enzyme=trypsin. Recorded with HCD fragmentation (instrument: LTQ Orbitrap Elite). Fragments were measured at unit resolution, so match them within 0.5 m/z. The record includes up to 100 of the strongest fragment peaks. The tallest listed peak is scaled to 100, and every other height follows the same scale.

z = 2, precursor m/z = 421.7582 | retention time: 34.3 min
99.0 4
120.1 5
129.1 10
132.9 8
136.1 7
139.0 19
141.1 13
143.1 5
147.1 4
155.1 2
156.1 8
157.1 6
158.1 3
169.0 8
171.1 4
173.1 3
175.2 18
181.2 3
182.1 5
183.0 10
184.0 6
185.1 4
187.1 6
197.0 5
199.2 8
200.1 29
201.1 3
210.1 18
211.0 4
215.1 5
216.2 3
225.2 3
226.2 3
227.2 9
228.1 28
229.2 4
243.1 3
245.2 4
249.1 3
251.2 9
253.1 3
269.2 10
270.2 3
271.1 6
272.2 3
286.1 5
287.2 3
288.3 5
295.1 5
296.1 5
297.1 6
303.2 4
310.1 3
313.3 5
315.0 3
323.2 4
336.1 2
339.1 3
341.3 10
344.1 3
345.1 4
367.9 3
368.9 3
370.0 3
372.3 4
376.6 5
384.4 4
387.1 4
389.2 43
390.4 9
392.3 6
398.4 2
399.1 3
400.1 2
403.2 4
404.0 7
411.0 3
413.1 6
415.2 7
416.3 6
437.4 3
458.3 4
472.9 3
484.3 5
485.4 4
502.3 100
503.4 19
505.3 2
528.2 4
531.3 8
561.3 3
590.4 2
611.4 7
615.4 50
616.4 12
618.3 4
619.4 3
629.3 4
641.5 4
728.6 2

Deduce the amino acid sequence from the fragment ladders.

In neutral form, the 2+ precursor at m/z 421.7582 has a mass of 841.502 Da.

Reading from the C-terminal end, the y series starts at water plus a proton (19.018):
y1 175.2: +156.2 = R
y2 288.3: +113.1 = L/I
y3 403.2: +114.9 = D
y4 502.3: +99.1 = V
y5 615.4: +113.1 = L/I
From the end of the y ladder to the whole peptide (MH+): 227.1 = a gap consistent with A + R, or K/Q + V, or L/I + N

From the N-terminus, the b series, with one proton (1.007) as its origin:
b2 228.1: +227.1 = a gap consistent with A + R, or K/Q + V, or L/I + N
b3 341.3: +113.2 = L/I

Reading, N- to C-terminus: {227.1}LVDLR (unresolved stretches are given as masses). Leu and Ile weigh the same, so both are written L.

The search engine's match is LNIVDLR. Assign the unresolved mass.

Gap 227.1 -> LN (227.127)
The peptide's calculated mass is 841.502 Da.

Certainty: 98%
Assigned peaks: y1 = 175.2; a2 = 200.1; b2-H2O = 210.1; b2 = 228.1; y2 = 288.3; a3 = 313.3; b3 = 341.3; y3 = 403.2; y4 = 502.3; y4 isotope = 503.4; y5 = 615.4; y5 isotope = 616.4